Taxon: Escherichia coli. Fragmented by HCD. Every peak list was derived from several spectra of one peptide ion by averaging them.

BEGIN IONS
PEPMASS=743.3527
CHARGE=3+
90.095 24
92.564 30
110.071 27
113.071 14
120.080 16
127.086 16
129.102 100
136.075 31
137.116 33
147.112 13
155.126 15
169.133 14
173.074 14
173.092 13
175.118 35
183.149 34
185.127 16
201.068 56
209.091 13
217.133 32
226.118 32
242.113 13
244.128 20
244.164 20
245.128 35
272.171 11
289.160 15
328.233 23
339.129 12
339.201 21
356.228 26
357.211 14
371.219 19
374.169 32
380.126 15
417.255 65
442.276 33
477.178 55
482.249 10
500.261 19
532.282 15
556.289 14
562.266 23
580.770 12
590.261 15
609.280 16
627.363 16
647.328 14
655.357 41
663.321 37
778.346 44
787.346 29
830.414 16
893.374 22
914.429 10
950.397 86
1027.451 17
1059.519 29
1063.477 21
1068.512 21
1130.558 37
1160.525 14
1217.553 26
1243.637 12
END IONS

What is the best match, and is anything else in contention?
KAGVPCVPGSDGPLGDDMDKNR
Estimated probability: 0.99

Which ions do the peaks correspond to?
120.080 b3-H2O^2+, 175.118 y1, 242.113 int. PGS, 289.160 y2, 328.233 a4, 339.201 b4-NH3, 356.228 b4, 417.255 y3, 532.282 y4, 556.289 b6, 580.770 y10^2+, 609.280 y11^2+, 627.363 a7, 655.357 b7, 663.321 y5, 778.346 y6, 787.346 y15^2+, 893.374 y7, 950.397 y8, 1063.477 y9, 1068.512 b12, 1160.525 y10, 1217.553 y11

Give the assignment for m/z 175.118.
The ion observed at m/z 175.118 is y1. It represents the last residue (R), charge 1+.

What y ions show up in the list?
y1, y2, y3, y4, y5, y6, y7, y8, y9, y10, y11 and y15.